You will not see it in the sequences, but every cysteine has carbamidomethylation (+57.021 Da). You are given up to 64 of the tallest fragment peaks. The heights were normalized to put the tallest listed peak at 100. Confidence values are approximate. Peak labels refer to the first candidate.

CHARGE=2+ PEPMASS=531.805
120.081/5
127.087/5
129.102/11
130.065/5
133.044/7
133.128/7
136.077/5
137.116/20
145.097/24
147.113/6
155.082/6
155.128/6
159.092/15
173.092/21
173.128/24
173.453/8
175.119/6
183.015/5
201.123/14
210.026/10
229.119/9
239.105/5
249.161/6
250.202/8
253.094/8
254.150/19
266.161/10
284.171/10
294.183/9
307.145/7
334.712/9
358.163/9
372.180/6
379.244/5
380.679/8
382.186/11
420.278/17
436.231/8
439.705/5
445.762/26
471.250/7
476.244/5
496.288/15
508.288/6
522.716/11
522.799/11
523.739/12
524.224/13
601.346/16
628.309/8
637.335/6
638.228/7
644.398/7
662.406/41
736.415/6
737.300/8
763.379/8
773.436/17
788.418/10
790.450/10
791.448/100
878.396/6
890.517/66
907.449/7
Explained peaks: 155.128 = y1 +K(+8.01); 284.171 = y2 +E; 420.278 = y3 +K(+8.01); 662.406 = y5 +EL; 791.448 = y6 +E; 890.517 = y7 +V; 445.762 = y7^2; 496.288 = y8^2 +T; 173.092 = b2 +AT; 137.116 = y1-H2O; 266.161 = y2-H2O; 644.398 = y5-H2O; 773.436 = y6-H2O; 155.082 = b2-H2O; 254.150 = b3-H2O; 145.097 = a2; 522.799 = precursor-H2O^2; 173.128 = internal TV-CO; 201.123 = internal TV; 229.119 = internal VE; 250.202 = internal LK(+8.01); 358.163 = internal VEE; 379.244 = internal ELK(+8.01); 508.288 = internal EELK(+8.01)
Leading candidate: ATVEELK(+8.01)EK(+8.01) (almost certain)
Molecular formula: C33[13C]12H79N7[15N]4O17
Share of listed intensity explained: 61%
Backbone bonds with an ion: 7 of 8
Protein match: Luc7-like protein 3 (LUC7L3, O95232)
Residues: 225-233

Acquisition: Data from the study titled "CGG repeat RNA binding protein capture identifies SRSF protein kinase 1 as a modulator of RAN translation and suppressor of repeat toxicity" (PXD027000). The origin of the sample is Homo sapiens. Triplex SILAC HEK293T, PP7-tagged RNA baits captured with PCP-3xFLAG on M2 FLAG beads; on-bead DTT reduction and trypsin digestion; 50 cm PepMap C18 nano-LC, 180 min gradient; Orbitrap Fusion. Experimental condition: strain: HEK293T; material: cells; extract: FLAG pull-down of PP7-tagged RNA. Protein digestion was performed with trypsin. Note that the data were acquired on Orbitrap Fusion with HCD fragmentation.